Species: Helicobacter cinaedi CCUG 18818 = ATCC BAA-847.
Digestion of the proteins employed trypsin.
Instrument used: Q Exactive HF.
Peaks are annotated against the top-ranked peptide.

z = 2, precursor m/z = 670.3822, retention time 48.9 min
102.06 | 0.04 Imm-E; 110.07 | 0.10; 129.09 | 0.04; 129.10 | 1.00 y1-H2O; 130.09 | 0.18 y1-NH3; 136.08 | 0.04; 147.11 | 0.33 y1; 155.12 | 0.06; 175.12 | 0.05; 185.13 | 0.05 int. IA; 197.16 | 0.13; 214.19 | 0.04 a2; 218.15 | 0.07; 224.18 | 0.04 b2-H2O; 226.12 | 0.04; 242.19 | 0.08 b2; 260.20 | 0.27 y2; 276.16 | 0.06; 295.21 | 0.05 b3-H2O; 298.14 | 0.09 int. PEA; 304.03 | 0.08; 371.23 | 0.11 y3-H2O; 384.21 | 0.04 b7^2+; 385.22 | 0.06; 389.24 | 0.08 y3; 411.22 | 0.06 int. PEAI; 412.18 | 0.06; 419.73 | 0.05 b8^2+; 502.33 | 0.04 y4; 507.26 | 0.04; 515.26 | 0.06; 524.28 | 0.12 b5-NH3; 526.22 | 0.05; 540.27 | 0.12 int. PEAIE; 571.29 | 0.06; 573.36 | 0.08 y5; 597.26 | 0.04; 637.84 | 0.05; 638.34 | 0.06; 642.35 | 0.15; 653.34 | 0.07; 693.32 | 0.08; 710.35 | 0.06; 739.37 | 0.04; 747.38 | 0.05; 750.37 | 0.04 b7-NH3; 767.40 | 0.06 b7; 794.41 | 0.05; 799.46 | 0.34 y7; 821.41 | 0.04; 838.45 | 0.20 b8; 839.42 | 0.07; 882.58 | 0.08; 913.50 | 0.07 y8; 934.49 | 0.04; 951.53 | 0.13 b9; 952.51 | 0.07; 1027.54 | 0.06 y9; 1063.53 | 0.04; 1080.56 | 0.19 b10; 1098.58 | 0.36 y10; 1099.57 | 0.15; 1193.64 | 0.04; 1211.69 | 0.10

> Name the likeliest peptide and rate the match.
KIANNPEAIEIK (0.99)

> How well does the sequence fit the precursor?
The error is -0.6 ppm, given a calculated m/z of 670.3826.